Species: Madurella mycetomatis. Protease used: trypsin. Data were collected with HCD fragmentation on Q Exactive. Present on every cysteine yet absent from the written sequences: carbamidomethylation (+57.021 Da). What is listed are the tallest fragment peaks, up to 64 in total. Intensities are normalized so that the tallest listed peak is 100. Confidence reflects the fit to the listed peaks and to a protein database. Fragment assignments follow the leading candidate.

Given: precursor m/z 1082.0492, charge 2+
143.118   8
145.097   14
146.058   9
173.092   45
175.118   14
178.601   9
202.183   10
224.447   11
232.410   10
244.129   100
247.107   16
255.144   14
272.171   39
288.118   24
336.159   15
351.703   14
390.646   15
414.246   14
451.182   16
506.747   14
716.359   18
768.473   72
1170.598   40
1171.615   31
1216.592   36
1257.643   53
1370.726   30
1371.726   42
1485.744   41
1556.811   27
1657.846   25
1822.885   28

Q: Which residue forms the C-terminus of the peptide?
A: R = arginine.

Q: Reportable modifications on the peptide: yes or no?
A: No, nothing to report.

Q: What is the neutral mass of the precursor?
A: Taking the proton mass 1.00728 off the m/z and then multiplying by 2 gives 2162.084 Da.

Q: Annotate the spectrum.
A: 175.118 [y1 +R] | 272.171 [y2 +P] | 768.473 [y7] | 1257.643 [y12] | 1370.726 [y13 +L] | 1485.744 [y14 +D] | 1657.846 [y16 +TA] | 173.092 [b2 +TA] | 244.129 [b3 +A] | 255.144 [y2-NH3] | 145.097 [a2] | 288.118 [internal TAD] | 451.182 [internal YTAD] | 1371.726 [y13 M+1]

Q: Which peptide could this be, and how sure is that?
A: TAAVYTADLSSAEDVANLVPR (high, 99%)